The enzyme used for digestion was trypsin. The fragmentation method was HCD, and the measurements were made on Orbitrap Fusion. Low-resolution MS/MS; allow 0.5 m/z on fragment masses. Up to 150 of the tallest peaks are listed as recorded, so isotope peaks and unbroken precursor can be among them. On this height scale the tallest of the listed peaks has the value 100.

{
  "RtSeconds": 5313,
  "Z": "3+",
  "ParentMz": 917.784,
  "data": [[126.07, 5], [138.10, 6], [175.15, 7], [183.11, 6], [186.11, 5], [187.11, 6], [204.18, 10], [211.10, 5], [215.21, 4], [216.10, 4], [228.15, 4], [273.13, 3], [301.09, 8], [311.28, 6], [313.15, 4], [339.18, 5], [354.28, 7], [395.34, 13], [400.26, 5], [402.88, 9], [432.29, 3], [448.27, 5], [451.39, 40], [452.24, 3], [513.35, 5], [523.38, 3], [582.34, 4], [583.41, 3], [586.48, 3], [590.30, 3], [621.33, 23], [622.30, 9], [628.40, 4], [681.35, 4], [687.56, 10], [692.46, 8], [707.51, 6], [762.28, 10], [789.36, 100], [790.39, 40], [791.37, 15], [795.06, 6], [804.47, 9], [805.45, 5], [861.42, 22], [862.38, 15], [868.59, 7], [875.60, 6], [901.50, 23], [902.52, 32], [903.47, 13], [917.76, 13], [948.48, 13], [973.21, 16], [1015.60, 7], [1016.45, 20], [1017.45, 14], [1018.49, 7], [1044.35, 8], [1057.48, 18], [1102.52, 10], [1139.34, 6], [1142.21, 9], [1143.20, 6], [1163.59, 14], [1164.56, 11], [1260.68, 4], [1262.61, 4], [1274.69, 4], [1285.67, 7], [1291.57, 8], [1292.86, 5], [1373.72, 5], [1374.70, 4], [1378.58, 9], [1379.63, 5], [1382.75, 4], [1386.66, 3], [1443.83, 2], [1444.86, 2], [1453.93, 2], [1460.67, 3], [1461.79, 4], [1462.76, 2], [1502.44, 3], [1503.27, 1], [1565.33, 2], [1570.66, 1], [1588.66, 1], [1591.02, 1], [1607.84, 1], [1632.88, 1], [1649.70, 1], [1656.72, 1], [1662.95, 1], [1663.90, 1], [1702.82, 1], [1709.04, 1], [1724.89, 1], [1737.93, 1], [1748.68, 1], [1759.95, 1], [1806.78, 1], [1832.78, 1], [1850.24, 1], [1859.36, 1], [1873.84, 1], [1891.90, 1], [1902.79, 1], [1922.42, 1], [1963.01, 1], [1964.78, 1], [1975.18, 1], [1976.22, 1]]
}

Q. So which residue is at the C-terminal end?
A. R = arginine.

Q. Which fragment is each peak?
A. 175.15 (y1), 621.33 (y5), 311.28 (y5^2+), 692.46 (y6), 789.36 (y7), 395.34 (y7^2+), 1016.45 (y9), 1163.59 (y10), 582.34 (y10^2+), 1291.57 (y11), 1378.58 (y12), 301.09 (b2), 448.27 (b3), 762.28 (b6), 861.42 (b7), 948.48 (b8), 523.38 (b9^2+), 1260.68 (b11), 1373.72 (b12), 687.56 (b12^2+), 1460.67 (b13), 868.59 (b15^2+), 1963.01 (b17), 1274.69 (y11-NH3), 1285.67 (y23-H2O^2+), 973.21 (b17-H2O^2+), 273.13 (a2), 902.52 (y8 or y16^2+), 1057.48 (b19-NH3^2+ or b19-H2O^2+), 622.30 (y5 isotope), 790.39 (y7 isotope), 862.38 (b7 isotope), 1017.45 (y9 isotope), 1164.56 (y10 isotope), 1374.70 (b12 isotope), 1379.63 (y12 isotope)

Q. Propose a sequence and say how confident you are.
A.
1) YHFSNLVSPTNLSQFNLPAPSMMR (confidence 0.99)

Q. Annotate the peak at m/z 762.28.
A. It is b6 at m/z 762.28: the first 6 residues (YHFSNL), charge 1+.

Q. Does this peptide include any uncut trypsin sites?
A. There are none.

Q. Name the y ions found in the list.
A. y1, y5, y6, y7, y9, y10, y11 and y12.